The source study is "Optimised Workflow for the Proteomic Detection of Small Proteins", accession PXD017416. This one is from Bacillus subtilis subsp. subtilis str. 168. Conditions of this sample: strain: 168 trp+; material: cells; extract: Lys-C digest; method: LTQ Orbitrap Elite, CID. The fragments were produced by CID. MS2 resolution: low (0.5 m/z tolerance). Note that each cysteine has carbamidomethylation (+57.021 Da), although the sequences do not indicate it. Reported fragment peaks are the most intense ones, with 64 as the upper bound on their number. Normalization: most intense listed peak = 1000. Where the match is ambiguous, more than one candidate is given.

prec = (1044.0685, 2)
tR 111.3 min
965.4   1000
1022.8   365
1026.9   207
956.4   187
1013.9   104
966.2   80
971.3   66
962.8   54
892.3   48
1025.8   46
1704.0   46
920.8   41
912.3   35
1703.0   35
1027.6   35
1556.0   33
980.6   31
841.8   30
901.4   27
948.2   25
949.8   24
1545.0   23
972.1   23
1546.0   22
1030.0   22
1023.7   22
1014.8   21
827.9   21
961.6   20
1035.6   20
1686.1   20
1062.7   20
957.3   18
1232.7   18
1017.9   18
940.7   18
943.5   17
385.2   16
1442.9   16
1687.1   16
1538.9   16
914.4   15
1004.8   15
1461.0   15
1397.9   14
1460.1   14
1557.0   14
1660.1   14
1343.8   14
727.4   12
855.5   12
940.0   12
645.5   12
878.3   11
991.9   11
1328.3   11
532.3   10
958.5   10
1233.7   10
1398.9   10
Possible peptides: {"[Carbamyl]-DTRVIVQGITGSTALFHTK": "likely"}
Assignments: 965.4 is y18^2+, 956.4 is y18-H2O^2+, 971.3 is b18^2+, 1025.8 is b9, 1704.0 is b16 isotope, 1703.0 is b16, 961.6 is y9